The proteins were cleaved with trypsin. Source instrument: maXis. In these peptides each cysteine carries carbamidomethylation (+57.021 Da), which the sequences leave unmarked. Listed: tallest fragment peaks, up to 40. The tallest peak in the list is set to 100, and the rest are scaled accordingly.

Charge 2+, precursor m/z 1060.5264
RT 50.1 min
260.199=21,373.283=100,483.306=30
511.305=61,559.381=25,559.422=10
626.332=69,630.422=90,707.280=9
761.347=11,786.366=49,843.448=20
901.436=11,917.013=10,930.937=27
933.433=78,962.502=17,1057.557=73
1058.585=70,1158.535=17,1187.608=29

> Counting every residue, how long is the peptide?
It contains 18 residues.

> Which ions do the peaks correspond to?
260.199 is y2; 373.283 is y3; 511.305 is b4; 559.381 is y5; 626.332 is b5; 630.422 is y6; 786.366 is b6; 930.937 is b16 2+; 933.433 is b7; 962.502 is y9; 1158.535 is b9; 1187.608 is y11

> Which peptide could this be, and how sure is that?
1) ILFHDCFPQGCDASVLLK (prob. 0.99)

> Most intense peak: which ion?
m/z 373.283 corresponds to y3, i.e. the last 3 residues (LLK), charge 1+.